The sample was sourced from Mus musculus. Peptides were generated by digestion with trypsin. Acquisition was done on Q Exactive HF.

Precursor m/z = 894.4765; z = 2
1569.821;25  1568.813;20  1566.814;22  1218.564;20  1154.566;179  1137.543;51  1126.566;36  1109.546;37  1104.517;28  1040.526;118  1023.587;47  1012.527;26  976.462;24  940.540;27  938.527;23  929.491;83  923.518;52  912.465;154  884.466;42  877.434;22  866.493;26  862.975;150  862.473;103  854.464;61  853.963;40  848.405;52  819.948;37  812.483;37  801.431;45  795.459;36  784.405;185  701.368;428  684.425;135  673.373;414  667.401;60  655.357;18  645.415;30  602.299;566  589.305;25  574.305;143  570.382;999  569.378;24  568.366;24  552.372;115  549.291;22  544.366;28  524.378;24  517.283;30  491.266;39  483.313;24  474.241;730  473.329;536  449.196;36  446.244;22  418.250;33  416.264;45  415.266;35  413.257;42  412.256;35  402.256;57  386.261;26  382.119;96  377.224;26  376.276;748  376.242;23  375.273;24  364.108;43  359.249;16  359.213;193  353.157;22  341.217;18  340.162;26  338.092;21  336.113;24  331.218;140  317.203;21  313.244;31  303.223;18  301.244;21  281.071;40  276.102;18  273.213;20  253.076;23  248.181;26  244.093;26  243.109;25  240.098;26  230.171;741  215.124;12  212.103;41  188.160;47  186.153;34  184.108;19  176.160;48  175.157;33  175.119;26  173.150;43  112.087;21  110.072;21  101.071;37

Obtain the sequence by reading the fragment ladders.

Precursor: m/z 894.4765; charge: 2+; neutral mass: 1786.938 Da.

y series from the C-terminal end, starting value H2O + H+ (19.018):
y1 376.276: +357.258 = K(+229.16)
y2 473.329: +97.053 = P
y3 570.382: +97.053 = P
y4 684.425: +114.043 = N
y5 812.483: +128.058 = Q
y6 940.540: +128.057 = Q
Intact peptide (MH+) less the final y ion: 847.41 = a gap that this step does not resolve

We read the b series from the N-terminus, starting from a proton (1.007):
b1 359.213: +358.206 = E with the terminal +229.16
b2 474.241: +115.028 = D
b3 602.299: +128.058 = Q
b4 701.368: +99.069 = V
b5 848.405: +147.037 = M(+15.99)
b6 976.462: +128.057 = Q
b7 1104.517: +128.055 = Q
b8 1218.564: +114.047 = N
What is left from the last b ion to MH+ less water: 551.37 = a gap that this step does not resolve

Calculated mass 1786.929 Da; matched peptide [TMT6plex]-EDQVM[Oxidation]QQNPPK[TMT6plex].

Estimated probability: 0.99
Peak labels:
570.382	y(3)
376.276	y(1)
230.171	whole tag
474.241	b(2)
602.299	b(3)
473.329	y(2)
701.368	b(4)
673.373	a(4)
359.213	b(1)
784.405	b(5)-CH4SO
1154.566	b(8)-CH4SO
912.465	b(6)-CH4SO
862.975	prec-CH4SO++ iso1
574.305	a(3)
331.218	a(1)
684.425	y(4)
1040.526	b(7)-CH4SO
552.372	y(3)-H2O
862.473	prec-CH4SO++
667.401	y(4)-NH3
848.405	b(5)
923.518	y(6)-NH3
1023.587	y(7)-CH4SO
212.103	int. NP
101.071	imm(Q)
812.483	y(5)
795.459	y(5)-NH3
1104.517	b(7)
940.540	y(6)
244.093	int. DQ
340.162	int. QNP
243.109	int. QN
976.462	b(6)
446.244	a(2)
1218.564	b(8)
184.108	int. NP-CO
276.102	int. M[Oxidation]Q
359.249	y(1)-NH3